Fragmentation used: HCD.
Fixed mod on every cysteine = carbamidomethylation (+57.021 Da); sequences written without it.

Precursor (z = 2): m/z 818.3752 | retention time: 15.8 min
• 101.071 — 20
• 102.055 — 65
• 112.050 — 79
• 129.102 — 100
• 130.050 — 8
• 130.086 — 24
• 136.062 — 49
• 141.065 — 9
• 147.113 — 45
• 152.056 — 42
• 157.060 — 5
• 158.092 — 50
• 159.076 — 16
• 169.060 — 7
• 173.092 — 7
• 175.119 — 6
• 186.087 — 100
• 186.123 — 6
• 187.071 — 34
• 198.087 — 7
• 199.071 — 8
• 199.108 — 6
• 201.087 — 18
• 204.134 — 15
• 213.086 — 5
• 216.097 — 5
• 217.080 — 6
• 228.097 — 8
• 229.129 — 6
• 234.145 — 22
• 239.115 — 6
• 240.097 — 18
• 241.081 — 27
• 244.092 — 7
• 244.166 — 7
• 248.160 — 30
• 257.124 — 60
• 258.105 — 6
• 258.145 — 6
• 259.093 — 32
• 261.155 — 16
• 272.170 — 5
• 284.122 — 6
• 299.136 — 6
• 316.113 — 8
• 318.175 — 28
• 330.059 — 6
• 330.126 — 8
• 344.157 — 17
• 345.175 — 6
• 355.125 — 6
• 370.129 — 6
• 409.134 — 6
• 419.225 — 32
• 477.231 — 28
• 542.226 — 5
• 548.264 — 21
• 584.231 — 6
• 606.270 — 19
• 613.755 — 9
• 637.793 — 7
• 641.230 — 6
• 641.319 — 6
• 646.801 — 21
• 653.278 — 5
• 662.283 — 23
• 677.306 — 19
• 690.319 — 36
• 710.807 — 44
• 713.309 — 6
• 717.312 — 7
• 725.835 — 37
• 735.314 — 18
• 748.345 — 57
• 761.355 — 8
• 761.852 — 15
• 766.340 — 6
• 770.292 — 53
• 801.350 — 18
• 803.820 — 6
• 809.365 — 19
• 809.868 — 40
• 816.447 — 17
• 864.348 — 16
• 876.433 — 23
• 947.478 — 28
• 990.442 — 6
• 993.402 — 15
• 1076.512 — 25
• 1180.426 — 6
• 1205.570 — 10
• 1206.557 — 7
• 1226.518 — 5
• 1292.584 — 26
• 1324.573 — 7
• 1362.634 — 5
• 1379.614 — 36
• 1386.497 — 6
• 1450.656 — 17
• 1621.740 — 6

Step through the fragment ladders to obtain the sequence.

The precursor's neutral mass is 1634.736 Da, given m/z 818.3752 and charge 2+.

Take water plus a proton (19.018) as the start and read the y series from the C-terminus:
y1 147.113: +128.095 = K
y2 204.134: +57.021 = G
y3 261.155: +57.021 = G
y4 318.175: +57.020 = G
y5 419.225: +101.050 = T
y6 548.264: +129.039 = E
y7 677.306: +129.042 = E
y8 748.345: +71.039 = A
y9 876.433: +128.088 = K
y10 947.478: +71.045 = A
y11 1076.512: +129.034 = E
y12 1205.570: +129.058 = E
y13 1292.584: +87.014 = S
y14 1379.614: +87.030 = S
y15 1450.656: +71.042 = A
Taking the last y ion from MH+ leaves 185.09 = perhaps A + N, or G + Q (order unknown)

Series: b; read from: N-terminus; start: a proton (1.007):
b2 186.087: +185.080 = perhaps A + N, or G + Q (order unknown)
b3 257.124: +71.037 = A
b4 344.157: +87.033 = S

From these steps alone: {185.080}ASSEEAKAEETGGGK.

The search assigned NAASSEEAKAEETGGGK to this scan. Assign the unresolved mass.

185.080 Da is NA, whose residues add up to 185.080.
Calculated mass 1634.738 Da; observed 1634.736 Da.

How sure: 99%
Fragment annotation: 186.09 b2 | 129.10 y1-H2O | 102.06 imm. E | 257.12 b3 | 748.35 y8 | 158.09 a2 | 147.11 y1 | 809.87 precursor-NH3++ | 725.84 y15++ | 1379.61 y14 | 690.32 y14++ | 419.23 y5 | 259.09 internal EE | 947.48 y10 | 318.18 y4 | 241.08 internal EE-H2O | 1292.58 y13 | 1076.51 y11 | 130.09 y1-NH3 | 876.43 y9 | 646.80 y13++ | 548.26 y6 | 809.37 precursor-H2O++ | 677.31 y7 | 201.09 internal EA | 240.10 b3-NH3 | 1450.66 y15 | 344.16 b4 | 159.08 internal AS | 261.16 y3 | 204.13 y2 | 1205.57 y12 | 141.07 internal AS-H2O | 761.36 y16++ | 199.07 internal SE-H2O | 330.13 internal EEA | 173.09 internal EA-CO | 169.06 b2-NH3 | 717.31 y15-NH3++ | 198.09 internal TGG-H2O | 637.79 y13-H2O++ | 239.12 b3-H2O | 229.13 a3 | 186.12 y2-H2O | 217.08 internal SE | 216.10 internal TGG | 542.23 b6-H2O